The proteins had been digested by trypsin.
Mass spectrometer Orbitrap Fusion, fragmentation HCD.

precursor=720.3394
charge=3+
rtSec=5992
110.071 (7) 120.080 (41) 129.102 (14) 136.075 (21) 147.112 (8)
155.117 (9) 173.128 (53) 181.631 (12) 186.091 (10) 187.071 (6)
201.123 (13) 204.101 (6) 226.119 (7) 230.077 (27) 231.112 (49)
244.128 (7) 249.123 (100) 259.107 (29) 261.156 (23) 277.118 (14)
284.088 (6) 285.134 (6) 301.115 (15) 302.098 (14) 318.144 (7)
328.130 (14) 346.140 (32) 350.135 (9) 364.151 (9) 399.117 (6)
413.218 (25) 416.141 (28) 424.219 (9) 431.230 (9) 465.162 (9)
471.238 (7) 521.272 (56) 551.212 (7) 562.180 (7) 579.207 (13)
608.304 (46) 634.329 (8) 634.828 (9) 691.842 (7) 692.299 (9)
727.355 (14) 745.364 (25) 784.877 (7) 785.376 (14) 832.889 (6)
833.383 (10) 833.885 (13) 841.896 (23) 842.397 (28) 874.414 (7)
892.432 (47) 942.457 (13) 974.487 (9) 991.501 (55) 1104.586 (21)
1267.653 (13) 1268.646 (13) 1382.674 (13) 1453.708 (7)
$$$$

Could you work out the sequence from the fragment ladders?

Precursor at m/z 720.3394 and 3+, hence neutral mass 2157.996 Da.

y series, reading in from the C-terminus, initial value water plus a proton (19.018):
y1 147.112: +128.094 = K
y2 261.156: +114.044 = N
y3 424.219: +163.063 = Y
y4 521.272: +97.053 = P
y5 608.304: +87.032 = S
y6 745.364: +137.060 = H
y7 892.432: +147.068 = F
y8 991.501: +99.069 = V
y9 1104.586: +113.085 = L/I
y10 1267.653: +163.067 = Y
y11 1382.674: +115.021 = D
y12 1453.708: +71.034 = A
Between the last y ion and the whole peptide (MH+): 705.30 = a stretch that the mass alone does not identify

The b series is read from the N-terminus and starts from a proton (1.007):
b2 277.118: +276.111 = a gap that fits E + F (order open)
b3 364.151: +87.033 = S

b 364.151 plus y 1453.708 differs from the neutral mass plus two protons by 342.15 = a stretch that the mass alone does not identify

Putting the steps together: [276.111 Da]S[342.15 Da]ADYLVFHSPYNK. This is not a full sequence. Any L could be I.

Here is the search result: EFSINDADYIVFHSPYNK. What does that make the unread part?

276.111 = EF (calculated 276.111)
342.15 = IND (calculated 342.154)
Peptide mass: 2158.001 Da (calculated).

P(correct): 0.99
Ion assignments: y1 +K 147.11, y2 +N 261.16, y3 +Y 424.22, y4 +P 521.27, y5 +S 608.30, y6 +H 745.36, y7 +F 892.43, y8 +V 991.50, y9 +I 1104.59, y10 +Y 1267.65, y10(2+) 634.33, y11 +D 1382.67, y11(2+) 691.84, y12 +A 1453.71, y12(2+) 727.36, y13(2+) +D 784.88, y14(2+) +N 841.90, b2 +EF 277.12, b3 +S 364.15, y1-H2O 129.10, y2-NH3 244.13, y3-NH3(2+) 204.10, y7-H2O 874.41, y14-H2O(2+) 832.89, y14-NH3(2+) 833.38, b2-H2O 259.11, b3-H2O 346.14, a2 249.12, internal SI-CO 173.13, internal DA 187.07, internal SI 201.12, internal ND 230.08, internal FH 285.13, internal NDA 301.12, internal DAD 302.10, internal ADY 350.14, internal NDAD 416.14, internal DADY 465.16, internal VFHS 471.24, imm. H 110.07, imm. F 120.08, imm. Y 136.08, y10(2+) 13C 634.83, y14-NH3(2+) 13C 833.89, y14(2+) 13C 842.40, y10 13C 1268.65